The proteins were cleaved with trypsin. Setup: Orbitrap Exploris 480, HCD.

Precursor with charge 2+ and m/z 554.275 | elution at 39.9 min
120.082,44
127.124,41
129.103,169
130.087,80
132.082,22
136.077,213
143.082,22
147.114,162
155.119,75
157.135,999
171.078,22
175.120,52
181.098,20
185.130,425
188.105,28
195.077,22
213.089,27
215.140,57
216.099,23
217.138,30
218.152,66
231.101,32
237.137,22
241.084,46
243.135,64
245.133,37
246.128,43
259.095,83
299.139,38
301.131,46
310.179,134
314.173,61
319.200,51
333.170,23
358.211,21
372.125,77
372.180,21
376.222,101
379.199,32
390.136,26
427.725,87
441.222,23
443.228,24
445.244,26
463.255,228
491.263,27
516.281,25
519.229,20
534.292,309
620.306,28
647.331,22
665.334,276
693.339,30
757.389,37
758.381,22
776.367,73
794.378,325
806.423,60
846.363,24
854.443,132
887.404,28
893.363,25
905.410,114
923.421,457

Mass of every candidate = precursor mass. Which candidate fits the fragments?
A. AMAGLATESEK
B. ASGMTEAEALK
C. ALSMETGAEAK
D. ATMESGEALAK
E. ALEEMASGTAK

E, i.e. ALEEMASGTAK. b and y ions matched in the spectrum: 1 for A, 2 for B, 4 for C, 2 for D and 12 for E.

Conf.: 99%
Peak annotations: 157.135 a2, 923.421 y9, 185.130 b2, 794.378 y8, 534.292 y6, 665.334 y7, 463.255 y5, 129.103 y1-H2O, 147.114 y1, 905.410 y9-H2O, 376.222 y4, 259.095 int EE, 130.087 y1-NH3, 372.125 int EEM-H2O, 776.367 y8-H2O, 218.152 y2, 243.135 int LE, 314.173 b3, 215.140 int LE-CO, 319.200 y3, 241.084 int EE-H2O, 231.101 int EE-CO, 445.244 y5-H2O, 390.136 int EEM, 516.281 y6-H2O, 333.170 y7 2+, 216.099 int ASG, 358.211 y4-H2O, 372.180 int LEE